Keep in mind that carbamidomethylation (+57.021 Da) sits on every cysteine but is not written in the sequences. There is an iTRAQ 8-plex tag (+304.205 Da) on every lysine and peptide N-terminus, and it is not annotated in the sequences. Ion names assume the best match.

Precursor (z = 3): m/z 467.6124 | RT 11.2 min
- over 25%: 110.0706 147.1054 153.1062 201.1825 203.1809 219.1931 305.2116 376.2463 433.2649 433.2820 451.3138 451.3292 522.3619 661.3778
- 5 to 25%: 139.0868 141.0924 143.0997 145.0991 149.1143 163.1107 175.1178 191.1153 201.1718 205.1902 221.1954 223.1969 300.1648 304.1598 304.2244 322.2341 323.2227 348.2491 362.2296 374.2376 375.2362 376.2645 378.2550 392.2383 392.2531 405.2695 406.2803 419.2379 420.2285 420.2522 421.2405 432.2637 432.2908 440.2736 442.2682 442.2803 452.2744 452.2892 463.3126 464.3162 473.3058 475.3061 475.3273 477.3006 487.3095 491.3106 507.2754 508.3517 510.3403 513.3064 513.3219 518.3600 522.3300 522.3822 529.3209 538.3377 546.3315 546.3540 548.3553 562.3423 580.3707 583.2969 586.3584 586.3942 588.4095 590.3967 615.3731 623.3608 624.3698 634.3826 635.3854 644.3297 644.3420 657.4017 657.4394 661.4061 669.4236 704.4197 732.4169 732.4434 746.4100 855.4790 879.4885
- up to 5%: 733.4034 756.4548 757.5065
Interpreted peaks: b1 433.2649, y1 451.3138, tag ion 305.2116, y2 522.3619, b3 661.3778, b4 732.4169, y3 669.4236, b2 546.3540, a2 518.3600, b2-NH3 529.3209, a1 405.2695, a4 704.4197, b5 879.4885, y5 855.4790
Candidate sequences:
1. QIN(deam)AFAK (0.99)
Chemical formula: C50[13C]14H105N15[15N]2O17 | Calculated mass: 1399.8285 Da | Precursor mass error: -9.3 ppm | Matched intensity: 23% | Bonds covered: 6 of 6 | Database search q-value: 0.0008 | Observed mass: 1399.815 Da

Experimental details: Source species: Arachis hypogaea. The sample: run type: fraction series; material: shell; extract: high-pH reversed-phase peptide fraction; itraq channels: mixed treatment conditions. Enzyme: trypsin. For these measurements the instrument was TripleTOF 5600.